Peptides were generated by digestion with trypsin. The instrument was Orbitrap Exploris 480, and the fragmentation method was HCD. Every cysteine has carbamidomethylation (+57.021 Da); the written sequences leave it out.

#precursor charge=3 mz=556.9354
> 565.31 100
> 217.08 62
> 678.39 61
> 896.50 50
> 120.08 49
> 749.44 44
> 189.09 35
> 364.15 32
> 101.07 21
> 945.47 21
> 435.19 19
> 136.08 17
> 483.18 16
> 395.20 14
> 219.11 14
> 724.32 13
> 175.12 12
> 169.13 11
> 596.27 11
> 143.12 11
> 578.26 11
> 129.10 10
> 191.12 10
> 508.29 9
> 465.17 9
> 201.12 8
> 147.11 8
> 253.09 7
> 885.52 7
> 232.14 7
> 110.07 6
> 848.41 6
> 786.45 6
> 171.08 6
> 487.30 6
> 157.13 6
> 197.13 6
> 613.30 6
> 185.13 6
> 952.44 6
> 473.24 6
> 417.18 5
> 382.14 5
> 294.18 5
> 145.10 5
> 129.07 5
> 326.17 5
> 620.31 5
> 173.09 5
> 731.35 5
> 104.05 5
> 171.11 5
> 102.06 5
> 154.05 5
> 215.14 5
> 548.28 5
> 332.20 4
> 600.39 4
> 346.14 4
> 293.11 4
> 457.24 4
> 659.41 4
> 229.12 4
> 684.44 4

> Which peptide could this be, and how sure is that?
DHETLQPVEYYFK
Certainty: very high, 99%

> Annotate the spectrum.
Imm-Q 101.07, Imm-E 102.06, Imm-H 110.07, Imm-F 120.08, y1-H2O 129.10, Imm-Y 136.08, y1 147.11, b2 253.09, y2 294.18, int(PVE) 326.17, b3 382.14, y3 457.24, b4-H2O 465.17, y7^2+ 473.24, b4 483.18, b5-H2O 578.26, b5 596.27, y4 620.31, b6 724.32, y7 945.47
Further peaks fit a co-eluting peptide: SEFALGLYGR (2+, m/z 556.79): y1 175.12, b2 217.08, y2 232.14, b3 364.15, y3 395.20, b4 435.19, y4 508.29, y5 565.31, y6 678.39, y8 896.50